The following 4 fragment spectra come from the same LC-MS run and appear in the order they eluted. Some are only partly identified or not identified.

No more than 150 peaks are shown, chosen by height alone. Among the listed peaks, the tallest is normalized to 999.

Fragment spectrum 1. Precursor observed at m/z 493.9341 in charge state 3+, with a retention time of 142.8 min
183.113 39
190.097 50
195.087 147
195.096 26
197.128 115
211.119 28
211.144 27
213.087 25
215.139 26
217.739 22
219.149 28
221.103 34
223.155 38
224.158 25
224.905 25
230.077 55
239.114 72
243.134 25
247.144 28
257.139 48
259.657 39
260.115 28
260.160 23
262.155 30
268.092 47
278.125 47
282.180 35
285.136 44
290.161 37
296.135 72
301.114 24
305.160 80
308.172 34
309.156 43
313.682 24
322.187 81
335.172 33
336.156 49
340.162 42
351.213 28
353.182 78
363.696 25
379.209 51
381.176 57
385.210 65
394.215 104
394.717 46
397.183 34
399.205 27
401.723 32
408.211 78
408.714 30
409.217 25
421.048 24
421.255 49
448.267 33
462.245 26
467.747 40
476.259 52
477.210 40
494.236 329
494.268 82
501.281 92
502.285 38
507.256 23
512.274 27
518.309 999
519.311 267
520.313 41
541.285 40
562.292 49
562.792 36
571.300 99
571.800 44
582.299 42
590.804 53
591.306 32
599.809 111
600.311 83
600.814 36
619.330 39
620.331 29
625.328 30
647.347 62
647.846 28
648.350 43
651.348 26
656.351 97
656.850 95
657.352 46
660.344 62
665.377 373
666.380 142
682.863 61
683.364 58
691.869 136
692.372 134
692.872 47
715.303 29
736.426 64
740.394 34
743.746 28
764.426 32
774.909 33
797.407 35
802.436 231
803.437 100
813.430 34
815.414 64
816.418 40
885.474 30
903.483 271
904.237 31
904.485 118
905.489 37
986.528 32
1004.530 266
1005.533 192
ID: PALGHTTHFPVFR
Probability correct: 0.99
Formula: C70H102N20O16 | Species: Chlorobaculum tepidum | Measured neutral mass: 1478.780 Da | Residues the ladder does not order: F12-R13
Identified fragments: int GH at 195.087 | int PV at 197.128 | int HT-CO at 211.119 | int VF-CO at 219.149 | int HT-H2O at 221.103 | int HT at 239.114 | int VF at 247.144 | int HF-CO at 257.139 | y4++ at 259.657 | y4++ isotope at 260.160 | int GHT-H2O at 278.125 | b3 at 282.180 | int HF at 285.136 | int GHT at 296.135 | y2-NH3 at 305.160 | int LGH at 308.172 | y2 at 322.187 | int HTT at 340.162 | int ALGH at 379.209 | int GHTT at 397.183 | b8-H2O++ at 399.205 | y6++ at 401.723 | b8++ at 408.211 | b8++ isotope at 408.714 | int LGHT at 409.217 | y3 at 421.255 | a5 at 448.267 | b5 at 476.259 | y4-NH3 at 501.281 | y4-NH3 isotope at 502.285 | y4 at 518.309 | y4 isotope at 519.311 | y4 2nd isotope at 520.313 | y9-H2O++ at 562.292 | y9-H2O++ isotope at 562.792 | y9++ at 571.300 | y9++ isotope at 571.800 | y10-H2O++ at 590.804 | y10-H2O++ isotope at 591.306 | y10++ at 599.809 | y10++ isotope at 600.311 | y10++ 2nd isotope at 600.814 | y11-H2O++ at 647.347 | y11-H2O++ isotope at 647.846 | y11-H2O++ 2nd isotope at 648.350 | y11++ at 656.351 | y11++ isotope at 656.850 | y11++ 2nd isotope at 657.352 | b7-H2O at 660.344 | y5 at 665.377 | y5 isotope at 666.380 | y12-H2O++ at 682.863 | y12-H2O++ isotope at 683.364 | y12++ at 691.869 | y12++ isotope at 692.372 | y12++ 2nd isotope at 692.872 | parent++ at 740.394 | b8-H2O at 797.407 | y6 at 802.436 | y6 isotope at 803.437 | b8 at 815.414 | b8 isotope at 816.418 | y7-H2O at 885.474 | y7 at 903.483 | y7 isotope at 904.485 | y7 2nd isotope at 905.489 | y8-H2O at 986.528 | y8 at 1004.530 | y8 isotope at 1005.533

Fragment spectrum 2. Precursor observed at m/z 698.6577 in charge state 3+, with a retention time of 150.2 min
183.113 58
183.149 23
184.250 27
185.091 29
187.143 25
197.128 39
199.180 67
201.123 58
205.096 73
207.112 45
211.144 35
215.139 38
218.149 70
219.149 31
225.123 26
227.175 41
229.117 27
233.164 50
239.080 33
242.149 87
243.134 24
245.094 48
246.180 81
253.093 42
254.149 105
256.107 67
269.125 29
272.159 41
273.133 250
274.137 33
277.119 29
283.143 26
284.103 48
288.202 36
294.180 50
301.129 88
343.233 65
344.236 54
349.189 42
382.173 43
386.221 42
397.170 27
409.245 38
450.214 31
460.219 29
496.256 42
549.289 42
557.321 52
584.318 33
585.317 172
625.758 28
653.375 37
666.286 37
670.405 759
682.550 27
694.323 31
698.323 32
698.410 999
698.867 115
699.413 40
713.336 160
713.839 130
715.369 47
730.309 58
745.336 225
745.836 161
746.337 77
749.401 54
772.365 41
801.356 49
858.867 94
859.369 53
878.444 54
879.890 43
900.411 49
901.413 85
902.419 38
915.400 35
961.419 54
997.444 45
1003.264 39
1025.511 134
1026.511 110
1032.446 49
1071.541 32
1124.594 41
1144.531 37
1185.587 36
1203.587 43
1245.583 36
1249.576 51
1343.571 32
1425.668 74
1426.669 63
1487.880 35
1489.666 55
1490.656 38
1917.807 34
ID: NWGFVPM(ox)TDKEFEFMAK via the M+1 peak
Probability correct: 0.98
Formula: C97H137N21O27S2 | Species: Chlorobaculum tepidum | Measured neutral mass: 2092.951 Da (M+1 peak) | Residues the ladder does not order: N1-W2, G3-V5, P6-M7, D9-K10, F12-E13, A16-K17
Identified fragments: y2-NH3 at 201.123 | y2 at 218.149 | a2 at 273.133 | a2 isotope at 274.137 | b2-NH3 at 284.103 | b2 at 301.129 | y3 at 349.189 | y4 at 496.256 | parent+++ at 698.323 | y12-CH4SO++ at 713.336 | y12-CH4SO++ isotope at 713.839 | y12++ at 745.336 | y12++ isotope at 745.836 | y12++ 2nd isotope at 746.337 | y6 at 772.365 | y7 at 901.413 | y7 isotope at 902.419 | y9 at 1144.531 | y10 at 1245.583 | y12-CH4SO at 1425.668 | y12-CH4SO isotope at 1426.669 | y12 at 1489.666 | y12 isotope at 1490.656

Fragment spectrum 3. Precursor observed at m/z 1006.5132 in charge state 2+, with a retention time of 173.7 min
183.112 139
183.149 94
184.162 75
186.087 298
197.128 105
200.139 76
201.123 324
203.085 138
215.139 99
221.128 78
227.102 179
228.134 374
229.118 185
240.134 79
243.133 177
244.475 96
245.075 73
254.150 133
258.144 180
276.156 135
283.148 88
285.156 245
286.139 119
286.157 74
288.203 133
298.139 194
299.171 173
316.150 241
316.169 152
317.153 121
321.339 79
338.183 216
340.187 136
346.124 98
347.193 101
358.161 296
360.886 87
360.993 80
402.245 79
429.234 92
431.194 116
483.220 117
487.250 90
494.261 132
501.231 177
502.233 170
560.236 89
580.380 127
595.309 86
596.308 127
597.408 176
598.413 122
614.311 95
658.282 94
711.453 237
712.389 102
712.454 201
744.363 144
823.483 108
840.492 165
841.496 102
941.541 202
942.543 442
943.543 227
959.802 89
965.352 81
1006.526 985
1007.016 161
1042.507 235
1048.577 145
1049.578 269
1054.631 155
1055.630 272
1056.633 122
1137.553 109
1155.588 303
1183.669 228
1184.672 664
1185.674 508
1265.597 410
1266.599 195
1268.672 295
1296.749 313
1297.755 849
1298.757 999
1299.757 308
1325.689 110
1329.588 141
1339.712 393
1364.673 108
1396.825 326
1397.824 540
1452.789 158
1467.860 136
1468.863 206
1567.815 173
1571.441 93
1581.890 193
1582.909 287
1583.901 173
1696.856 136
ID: AMLEDIAILTGGTVISEEK plus a sodium ion in place of a proton (+21.982 Da), site not determined
Probability correct: 0.40
Measured neutral mass: 2011.012 Da
Identified fragments: b2 at 203.085 | y2 at 298.139 | b3 at 316.169 | b5 at 560.236 | b7 at 744.363 | y10 at 1042.507 | y11 at 1155.588 | y12 at 1268.672 | y13 at 1339.712 | y14 at 1452.789 | y15 at 1567.815 | y16 at 1696.856

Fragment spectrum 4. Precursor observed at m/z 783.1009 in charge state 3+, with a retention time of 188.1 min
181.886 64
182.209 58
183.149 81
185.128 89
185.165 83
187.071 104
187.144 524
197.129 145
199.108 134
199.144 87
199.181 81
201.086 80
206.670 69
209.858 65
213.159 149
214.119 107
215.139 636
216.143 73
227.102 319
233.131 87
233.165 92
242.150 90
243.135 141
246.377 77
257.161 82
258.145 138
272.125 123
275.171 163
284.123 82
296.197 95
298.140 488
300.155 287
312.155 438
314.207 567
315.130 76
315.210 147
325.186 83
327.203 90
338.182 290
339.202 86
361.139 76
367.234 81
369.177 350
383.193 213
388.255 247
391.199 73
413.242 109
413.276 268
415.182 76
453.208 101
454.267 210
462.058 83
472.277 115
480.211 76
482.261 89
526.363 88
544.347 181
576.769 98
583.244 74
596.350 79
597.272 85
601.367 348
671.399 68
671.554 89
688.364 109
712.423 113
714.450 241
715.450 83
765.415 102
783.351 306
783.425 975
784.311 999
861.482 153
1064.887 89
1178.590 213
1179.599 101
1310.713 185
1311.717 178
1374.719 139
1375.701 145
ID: TLVVLGEIFPVDAMM(ox)IGGVLQK via the M+1 peak
Probability correct: 0.90
Not ruled out: TLVVLGEIFPVDAM(ox)MIGGVLQK via the M+1 peak (prob. 0.10)
Formula: C107H180N24O30S2 | Species: Chlorobaculum tepidum | Measured neutral mass: 2346.281 Da (M+1 peak) | Residues the ladder does not order: T1-L2, G6-E7, I8-F9, P10-V11, D12-M14, G18-V19, Q21-K22
Identified fragments for the leading candidate: a2 at 187.144 | b2-H2O at 197.129 | int GGV at 214.119 | b2 at 215.139 | b2 isotope at 216.143 | y2-H2O at 257.161 | y2-NH3 at 258.145 | y2 at 275.171 | b3-H2O at 296.197 | int LGE at 300.155 | int PVD at 312.155 | b3 at 314.207 | b3 isotope at 315.210 | int IGGV at 327.203 | int PVDA at 383.193 | y3 at 388.255 | int LGEI at 413.242 | b4 at 413.276 | b5 at 526.363 | y5 at 544.347 | y6 at 601.367 | b7 at 712.423 | y7 at 714.450 | y7 isotope at 715.450 | y8 at 861.482 | y11 at 1178.590 | y11 isotope at 1179.599 | y13-CH4SO at 1310.713 | y13-CH4SO isotope at 1311.717 | y13 at 1374.719

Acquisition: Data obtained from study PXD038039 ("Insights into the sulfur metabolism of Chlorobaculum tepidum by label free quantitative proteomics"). Organism of origin: Chlorobaculum tepidum TLS. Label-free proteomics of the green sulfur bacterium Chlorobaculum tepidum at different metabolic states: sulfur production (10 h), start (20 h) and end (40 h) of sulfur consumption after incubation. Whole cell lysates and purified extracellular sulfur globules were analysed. Sample conditions: material: whole cell lysate; time: 40 hours post incubation. The digestion used trypsin. Spectra were acquired by HCD fragmentation.